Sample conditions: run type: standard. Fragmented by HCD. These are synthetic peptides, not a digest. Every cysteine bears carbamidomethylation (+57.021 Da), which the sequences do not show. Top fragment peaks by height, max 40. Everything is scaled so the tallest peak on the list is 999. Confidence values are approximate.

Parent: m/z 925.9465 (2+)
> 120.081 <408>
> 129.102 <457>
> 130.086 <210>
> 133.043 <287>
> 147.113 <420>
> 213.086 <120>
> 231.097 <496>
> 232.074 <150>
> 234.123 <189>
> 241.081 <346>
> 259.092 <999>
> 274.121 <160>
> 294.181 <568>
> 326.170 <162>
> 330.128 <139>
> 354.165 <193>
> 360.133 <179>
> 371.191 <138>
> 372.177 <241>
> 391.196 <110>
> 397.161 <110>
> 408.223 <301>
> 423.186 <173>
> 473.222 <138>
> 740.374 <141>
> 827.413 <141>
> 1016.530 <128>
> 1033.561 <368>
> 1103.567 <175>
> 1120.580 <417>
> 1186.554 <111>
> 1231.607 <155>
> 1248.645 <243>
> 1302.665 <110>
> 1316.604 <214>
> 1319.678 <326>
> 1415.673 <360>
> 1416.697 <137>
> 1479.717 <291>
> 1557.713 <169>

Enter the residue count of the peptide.
The peptide has 15 residues.

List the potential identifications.
EELCAQSPRCLVNFK (99%)

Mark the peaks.
imm. F (120.081), y1-H2O (129.102), y1-NH3 (130.086), imm. C(cam) (133.043), y1 (147.113), a2 (231.097), internal CA (232.074), b2-H2O (241.081), b2 (259.092), internal LC (274.121), y2 (294.181), b3-H2O (354.165), internal CAQ (360.133), b3 (372.177), y3-NH3 (391.196), y3 (408.223), y8-NH3 (1016.530), y8 (1033.561), y9-NH3 (1103.567), y10 (1248.645), y11-NH3 (1302.665), y11 (1319.678), y12 (1479.717), b13 (1557.713)

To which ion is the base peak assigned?
The signal at m/z 259.092 is annotated b2: the first 2 residues (EE), charge 1+.

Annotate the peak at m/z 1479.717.
m/z 1479.717 = y12; the last 12 residues (CAQSPRCLVNFK), charge 1+.

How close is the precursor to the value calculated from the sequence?
Theory gives m/z 925.9480; the error is then -1.6 ppm.

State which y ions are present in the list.
y1, y2, y3, y8, y10, y11 and y12.